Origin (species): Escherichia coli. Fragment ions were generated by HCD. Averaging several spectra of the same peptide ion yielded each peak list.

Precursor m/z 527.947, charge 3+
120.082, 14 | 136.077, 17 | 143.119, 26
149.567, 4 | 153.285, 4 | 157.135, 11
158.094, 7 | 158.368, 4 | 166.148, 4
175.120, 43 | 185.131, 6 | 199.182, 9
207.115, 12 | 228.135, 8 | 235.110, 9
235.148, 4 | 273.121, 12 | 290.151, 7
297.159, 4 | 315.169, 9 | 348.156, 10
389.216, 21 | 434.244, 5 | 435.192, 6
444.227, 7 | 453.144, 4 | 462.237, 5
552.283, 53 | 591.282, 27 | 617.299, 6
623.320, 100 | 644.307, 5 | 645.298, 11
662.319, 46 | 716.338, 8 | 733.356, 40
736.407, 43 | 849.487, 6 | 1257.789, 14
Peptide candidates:
- (cam)-IGSFEAALLAYVDR (near certain, 99%)
Elemental formula: C72H112N18O22 | Matched intensity: 89% | Residues the ladder does not order: I1-G2
Ion assignments: 120.082 -> immonium F; 136.077 -> immonium Y; 143.119 -> a(1); 157.135 -> internal AL-28; 158.094 -> y(1)-17; 175.120 -> y(1); 185.131 -> internal AL; 207.115 -> internal SF-28; 228.135 -> b(2); 235.110 -> internal SF; 273.121 -> y(2)-17; 290.151 -> y(2); 297.159 -> b(3)-18; 315.169 -> b(3); 348.156 -> internal FEA; 389.216 -> y(3); 434.244 -> a(4); 435.192 -> internal SFEA; 444.227 -> b(4)-18; 462.237 -> b(4); 552.283 -> y(4); 591.282 -> b(5); 623.320 -> y(5); 644.307 -> b(6)-18; 662.319 -> b(6); 733.356 -> b(7); 736.407 -> y(6); 849.487 -> y(7)